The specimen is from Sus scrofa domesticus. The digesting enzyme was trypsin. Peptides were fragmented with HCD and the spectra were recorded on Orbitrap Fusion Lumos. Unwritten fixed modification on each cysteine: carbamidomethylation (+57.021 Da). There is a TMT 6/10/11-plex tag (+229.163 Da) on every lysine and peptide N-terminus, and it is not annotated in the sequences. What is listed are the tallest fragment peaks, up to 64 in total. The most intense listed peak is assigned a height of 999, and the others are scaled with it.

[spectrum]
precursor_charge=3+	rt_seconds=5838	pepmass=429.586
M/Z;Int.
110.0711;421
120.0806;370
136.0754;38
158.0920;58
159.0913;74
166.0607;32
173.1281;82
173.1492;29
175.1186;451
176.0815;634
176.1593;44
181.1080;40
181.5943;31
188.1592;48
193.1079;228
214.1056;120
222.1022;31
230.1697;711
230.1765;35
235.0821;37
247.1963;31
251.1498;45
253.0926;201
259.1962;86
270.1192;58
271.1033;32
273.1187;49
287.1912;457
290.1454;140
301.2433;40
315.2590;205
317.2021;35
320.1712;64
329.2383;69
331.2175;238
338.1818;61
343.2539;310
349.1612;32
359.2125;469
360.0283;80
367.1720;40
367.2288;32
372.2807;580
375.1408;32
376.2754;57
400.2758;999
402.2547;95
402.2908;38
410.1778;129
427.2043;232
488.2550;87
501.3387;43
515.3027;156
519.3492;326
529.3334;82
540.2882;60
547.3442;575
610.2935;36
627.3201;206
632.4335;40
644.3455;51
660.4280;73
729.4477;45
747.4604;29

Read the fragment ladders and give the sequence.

The precursor sits at m/z 429.586 with charge 3+, so the neutral mass is 1285.736 Da.

The y ladder begins at 19.018 (water plus a proton) and is read from the C-terminus:
y1 175.1186: +156.1008 = R
y2 290.1454: +115.0268 = D
y3 427.2043: +137.0589 = H
y4 540.2882: +113.0839 = L/I
y5 627.3201: +87.0319 = S
Gap between the last y ion and the whole peptide (MH+): 659.42 = an open gap

Stepping through the b ions from the N-terminus, beginning from a proton (1.007):
b1 287.1912: +286.1839 = G with the terminal +229.16
b2 400.2758: +113.0846 = L/I
b3 547.3442: +147.0684 = F
b4 660.4280: +113.0838 = L/I
b5 747.4604: +87.0324 = S

The assignment is GLFISIHDR, and calculation gives its mass as 1285.735 Da. Caveat: nothing in these steps tells L from I.

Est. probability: 99%
Assignments:
175.1186 → y1
290.1454 → y2
427.2043 → y3
214.1056 → y3^2+
540.2882 → y4
627.3201 → y5
287.1912 → b1
400.2758 → b2
547.3442 → b3
660.4280 → b4
747.4604 → b5
158.0920 → y1-NH3
273.1187 → y2-NH3
410.1778 → y3-NH3
610.2935 → y5-NH3
529.3334 → b3-H2O
729.4477 → b5-H2O
259.1962 → a1
372.2807 → a2
519.3492 → a3
632.4335 → a4
251.1498 → int. IH
253.0926 → int. HD
320.1712 → int. SIH-H2O
338.1818 → int. SIH
110.0711 → imm. H
120.0806 → imm. F
230.1697 → tag ion